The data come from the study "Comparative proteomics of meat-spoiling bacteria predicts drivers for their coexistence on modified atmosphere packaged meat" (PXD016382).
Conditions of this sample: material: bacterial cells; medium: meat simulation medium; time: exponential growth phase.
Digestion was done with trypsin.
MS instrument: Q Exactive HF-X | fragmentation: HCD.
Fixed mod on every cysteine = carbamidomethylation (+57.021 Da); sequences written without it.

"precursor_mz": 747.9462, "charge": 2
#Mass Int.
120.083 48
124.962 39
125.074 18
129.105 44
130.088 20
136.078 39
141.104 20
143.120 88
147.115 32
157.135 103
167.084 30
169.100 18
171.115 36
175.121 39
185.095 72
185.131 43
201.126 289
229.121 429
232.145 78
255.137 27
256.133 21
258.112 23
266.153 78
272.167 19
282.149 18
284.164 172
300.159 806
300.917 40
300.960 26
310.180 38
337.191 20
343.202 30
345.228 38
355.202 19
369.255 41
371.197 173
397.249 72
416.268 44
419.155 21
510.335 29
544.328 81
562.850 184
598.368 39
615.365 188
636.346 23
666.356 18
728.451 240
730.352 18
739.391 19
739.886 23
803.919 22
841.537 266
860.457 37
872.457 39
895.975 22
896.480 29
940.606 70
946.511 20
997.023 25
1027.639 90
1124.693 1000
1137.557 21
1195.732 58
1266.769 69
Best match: DIAAPSVIIAQAIGR
Probability correct: 98%
Precursor mass error: +14.2 ppm
Cleavages seen: 13 of 14
Precursor neutral mass: 1493.878 Da
Residues whose order the peaks leave open: D1-I2
Labelled peaks:
141.104 → int AP-CO
143.120 → int IG-CO
157.135 → int IA-CO
167.084 → int PS-H2O
169.100 → int AP
171.115 → int IG
175.121 → y1
185.095 → int PS
185.131 → int IA
201.126 → a2
229.121 → b2
232.145 → y2
256.133 → int APS
266.153 → int PSV-H2O
272.167 → a3
282.149 → b3-H2O
284.164 → int PSV
300.159 → b3
343.202 → a4
345.228 → y3
355.202 → int APSV
371.197 → b4
397.249 → int PSVI
416.268 → y4
510.335 → int PSVII
544.328 → y5
562.850 → y11²⁺
598.368 → y12²⁺
615.365 → y6
636.346 → b7-H2O
728.451 → y7
841.537 → y8
940.606 → y9
1027.639 → y10
1124.693 → y11
1195.732 → y12
1266.769 → y13